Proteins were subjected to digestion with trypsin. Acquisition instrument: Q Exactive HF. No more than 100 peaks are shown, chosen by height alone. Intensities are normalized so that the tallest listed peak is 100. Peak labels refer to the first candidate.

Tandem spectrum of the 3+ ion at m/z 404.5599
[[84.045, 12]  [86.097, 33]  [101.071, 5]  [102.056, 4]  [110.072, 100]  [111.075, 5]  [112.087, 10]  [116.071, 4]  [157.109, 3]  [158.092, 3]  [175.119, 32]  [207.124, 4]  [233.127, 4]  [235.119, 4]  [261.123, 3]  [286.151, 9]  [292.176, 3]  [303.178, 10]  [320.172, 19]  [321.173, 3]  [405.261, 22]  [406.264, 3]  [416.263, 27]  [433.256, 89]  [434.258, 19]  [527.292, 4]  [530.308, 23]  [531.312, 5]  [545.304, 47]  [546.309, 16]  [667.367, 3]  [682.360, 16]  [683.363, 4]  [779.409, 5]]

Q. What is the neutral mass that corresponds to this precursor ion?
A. 1210.658 Da, obtained as 3 × (m/z − 1.00728).

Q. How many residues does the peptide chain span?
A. Length: 9 residues.

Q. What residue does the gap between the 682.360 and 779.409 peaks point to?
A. Gap of 97.049 observed, consistent with residue mass 97.053 for proline (P).

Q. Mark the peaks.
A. 84.05 -> imm(E-H2O), 86.10 -> imm(L/I), 101.07 -> imm(Q), 102.06 -> imm(E), 110.07 -> imm(H), 111.08 -> imm(H) isotope, 112.09 -> imm(R-NH3), 157.11 -> y1-H2O+, 158.09 -> y1-NH3+, 175.12 -> y1+, 207.12 -> internal PH-CO, 235.12 -> internal PH, 286.15 -> y2-NH3+, 292.18 -> a2+, 303.18 -> y2+, 320.17 -> b2+, 321.17 -> b2+ isotope, 416.26 -> y3+, 433.26 -> b3+, 434.26 -> b3+ isotope, 527.29 -> y4-H2O+, 530.31 -> b4+, 531.31 -> b4+ isotope, 545.30 -> y4+, 546.31 -> y4+ isotope, 667.37 -> b5+, 682.36 -> y5+, 683.36 -> y5+ isotope, 779.41 -> y6+

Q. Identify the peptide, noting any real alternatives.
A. RYIPHELQR (confidence 99%)

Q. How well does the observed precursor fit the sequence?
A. The computed m/z is 404.5596; the error is therefore +0.6 ppm.

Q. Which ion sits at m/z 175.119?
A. That peak, m/z 175.119, is y1+: the last residue (R), charge 1+.